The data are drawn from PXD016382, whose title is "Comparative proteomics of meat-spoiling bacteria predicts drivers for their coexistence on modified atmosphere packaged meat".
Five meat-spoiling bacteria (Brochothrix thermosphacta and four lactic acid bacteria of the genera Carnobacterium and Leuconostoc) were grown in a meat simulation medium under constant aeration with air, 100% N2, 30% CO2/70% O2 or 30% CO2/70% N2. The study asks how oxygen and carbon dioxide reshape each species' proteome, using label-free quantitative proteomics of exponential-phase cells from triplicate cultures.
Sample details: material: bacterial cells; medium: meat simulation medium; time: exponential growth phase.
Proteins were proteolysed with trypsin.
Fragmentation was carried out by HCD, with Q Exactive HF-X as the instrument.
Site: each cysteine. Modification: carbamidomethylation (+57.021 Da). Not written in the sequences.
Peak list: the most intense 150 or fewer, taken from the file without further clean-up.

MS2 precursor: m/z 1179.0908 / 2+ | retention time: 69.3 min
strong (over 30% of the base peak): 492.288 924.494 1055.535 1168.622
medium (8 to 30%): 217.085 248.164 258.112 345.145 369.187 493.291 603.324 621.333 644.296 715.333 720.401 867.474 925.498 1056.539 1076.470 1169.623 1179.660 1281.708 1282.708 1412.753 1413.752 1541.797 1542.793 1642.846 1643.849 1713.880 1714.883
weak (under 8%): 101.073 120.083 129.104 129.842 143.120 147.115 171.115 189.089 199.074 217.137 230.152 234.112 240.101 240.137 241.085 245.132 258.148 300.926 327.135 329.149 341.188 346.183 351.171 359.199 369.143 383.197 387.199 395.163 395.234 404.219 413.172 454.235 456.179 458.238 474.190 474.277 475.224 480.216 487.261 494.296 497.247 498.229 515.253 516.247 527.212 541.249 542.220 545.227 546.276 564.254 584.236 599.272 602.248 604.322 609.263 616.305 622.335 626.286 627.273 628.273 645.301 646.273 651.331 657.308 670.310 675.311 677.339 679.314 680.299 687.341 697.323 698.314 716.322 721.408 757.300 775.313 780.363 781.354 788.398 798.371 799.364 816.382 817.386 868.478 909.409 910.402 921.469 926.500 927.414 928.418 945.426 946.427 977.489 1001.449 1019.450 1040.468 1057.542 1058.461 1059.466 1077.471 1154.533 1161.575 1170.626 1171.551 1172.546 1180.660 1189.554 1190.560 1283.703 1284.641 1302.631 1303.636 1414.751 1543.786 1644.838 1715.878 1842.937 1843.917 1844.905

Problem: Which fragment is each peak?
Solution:
  101.073 Imm-Q
  120.083 Imm-F
  129.104 y1-H2O
  143.120 a2
  147.115 y1
  171.115 b2
  189.089 int(SE-CO)
  199.074 int(SE-H2O)
  217.085 int(SE)
  217.137 int(PF-CO)
  230.152 a3
  240.101 int(EQ-H2O)
  240.137 b3-H2O
  245.132 int(PF)
  248.164 y2
  258.112 int(EQ)
  258.148 b3
  327.135 int(SEQ-H2O)
  329.149 int(QEA)
  345.145 int(SEQ)
  346.183 int(PFT)
  395.234 y3
  474.190 int(SEQE)
  474.277 y4-H2O
  475.224 int(EPFT)
  487.261 int(EMII)
  492.288 y4
  493.291 y4 iso1
  494.296 y4 iso2
  497.247 b5-H2O
  498.229 b5-NH3
  515.253 b5
  603.324 y5-H2O
  604.322 y5-H2O iso1
  616.305 a6
  621.333 y5
  622.335 y5 iso1
  626.286 b6-H2O
  627.273 b6-NH3
  628.273 b6-NH3 iso1
  644.296 b6
  645.301 b6 iso1
  687.341 a7
  697.323 b7-H2O
  698.314 b7-NH3
  715.333 b7
  720.401 y6
  721.408 y6 iso1
  798.371 b8-H2O
  799.364 b8-NH3
  816.382 b8
  817.386 b8 iso1
  867.474 y7
  868.478 y7 iso1
  924.494 y8
  925.498 y8 iso1
  926.500 y8 iso2
  927.414 b9-H2O
  928.418 b9-H2O iso1
  945.426 b9
  946.427 b9 iso1
  977.489 y17-NH3(2+)
  1055.535 y9
  1056.539 y9 iso1
  1057.542 y9 iso2
  1058.461 b10-H2O
  1059.466 b10-H2O iso1
  1076.470 b10
  1077.471 b10 iso1
  1168.622 y10
  1169.623 y10 iso1
  1170.626 y10 iso2
  1171.551 b11-H2O
  1172.546 b11-H2O iso1
  1189.554 b11
  1190.560 b11 iso1
  1281.708 y11
  1282.708 y11 iso1
  1283.703 y11 iso2
  1284.641 b12-H2O
  1302.631 b12
  1303.636 b12 iso1
  1412.753 y12
  1413.752 y12 iso1
  1414.751 y12 iso2
  1541.797 y13
  1542.793 y13 iso1
  1543.786 y13 iso2
  1642.846 y14
  1643.849 y14 iso1
  1713.880 y15
  1714.883 y15 iso1
  1715.878 y15 iso2
  1842.937 y16

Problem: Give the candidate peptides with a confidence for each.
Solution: GLSEQEATEMIIMGFVEPFTK (prob. 0.99)